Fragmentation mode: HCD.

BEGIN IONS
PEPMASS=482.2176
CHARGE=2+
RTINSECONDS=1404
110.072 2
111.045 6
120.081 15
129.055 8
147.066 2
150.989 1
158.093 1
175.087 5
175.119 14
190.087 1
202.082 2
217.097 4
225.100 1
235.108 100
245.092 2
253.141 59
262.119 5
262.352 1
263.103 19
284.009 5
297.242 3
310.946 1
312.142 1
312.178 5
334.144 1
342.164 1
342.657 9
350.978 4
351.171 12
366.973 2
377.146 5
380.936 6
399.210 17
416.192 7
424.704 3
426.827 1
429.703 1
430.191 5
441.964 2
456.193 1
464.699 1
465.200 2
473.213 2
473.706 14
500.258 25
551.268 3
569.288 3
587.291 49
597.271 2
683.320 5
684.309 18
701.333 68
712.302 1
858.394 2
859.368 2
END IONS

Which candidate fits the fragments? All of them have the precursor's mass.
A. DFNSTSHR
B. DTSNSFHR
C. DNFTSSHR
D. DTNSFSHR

DFNSTSHR, choice A. Matched b and y fragment ions: 10 for A, 3 for B, 6 for C and 4 for D.

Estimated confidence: confident
Marked peaks: a2+ = 235.108 | y6+ = 701.333 | y5+ = 587.291 | y4+ = 500.258 | b2+ = 263.103 | y6-NH3+ = 684.309 | y3+ = 399.210 | immonium F = 120.081 | prec-NH3++ = 473.706 | y1+ = 175.119 | y6++ = 351.171 | y6-NH3++ = 342.657 | y7-NH3++ = 416.192 | y6-H2O+ = 683.320 | b3+ = 377.146 | y2+ = 312.178 | internal-FN = 262.119 | y7++ = 424.704 | immonium H = 110.072 | internal-NS = 202.082 | prec-H2O++ = 473.213 | b2-H2O+ = 245.092 | y1-NH3+ = 158.093 | y6-H2O++ = 342.164 | internal-SH = 225.100